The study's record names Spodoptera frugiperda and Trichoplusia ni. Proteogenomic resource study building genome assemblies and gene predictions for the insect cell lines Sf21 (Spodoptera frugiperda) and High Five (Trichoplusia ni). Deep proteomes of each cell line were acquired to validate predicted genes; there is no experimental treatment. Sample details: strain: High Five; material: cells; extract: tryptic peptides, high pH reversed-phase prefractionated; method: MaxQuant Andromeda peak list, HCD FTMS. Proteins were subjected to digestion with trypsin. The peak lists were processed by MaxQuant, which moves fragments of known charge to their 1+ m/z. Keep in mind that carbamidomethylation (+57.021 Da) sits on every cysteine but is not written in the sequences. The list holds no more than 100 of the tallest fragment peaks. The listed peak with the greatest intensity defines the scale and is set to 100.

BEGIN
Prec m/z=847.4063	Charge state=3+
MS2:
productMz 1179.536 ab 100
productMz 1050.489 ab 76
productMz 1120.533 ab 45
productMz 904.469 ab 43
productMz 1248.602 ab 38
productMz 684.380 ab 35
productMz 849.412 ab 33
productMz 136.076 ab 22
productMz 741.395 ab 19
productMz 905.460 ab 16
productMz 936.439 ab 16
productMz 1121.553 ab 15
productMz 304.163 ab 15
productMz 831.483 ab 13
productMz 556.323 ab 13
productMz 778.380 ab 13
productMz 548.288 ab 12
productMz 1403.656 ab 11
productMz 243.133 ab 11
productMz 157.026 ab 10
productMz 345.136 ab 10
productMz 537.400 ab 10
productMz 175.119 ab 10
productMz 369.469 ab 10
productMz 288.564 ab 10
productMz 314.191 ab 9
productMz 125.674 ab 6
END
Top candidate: RANTLQGYSEQIENSATEMLER (0.99)
Modifications: none; Molecular formula: C104H170N32O40S; Precursor mass error: -0.1 ppm; Intensity explained: 84%; Bond coverage: 14 of 21; From protein: Talin-1 isoform X1 (LOC113499982, A0A7E5W6Y1); Residues whose order the peaks leave open: R1-L5, S9-E10, T17-E18, M19-L20
Annotation: y10+ = 1179.536, y9+ = 1050.489, b10+ = 1120.533, b8+ = 904.469, b11+ = 1248.602, b6+ = 684.380, y7+ = 849.412, immonium Y = 136.076, b7+ = 741.395, y8+ = 936.439, y2+ = 304.163, b5+ = 556.323, y6+ = 778.380, y4+ = 548.288, y12-NH3+ = 1403.656, internal-IE = 243.133, y1+ = 175.119, a3+ = 314.191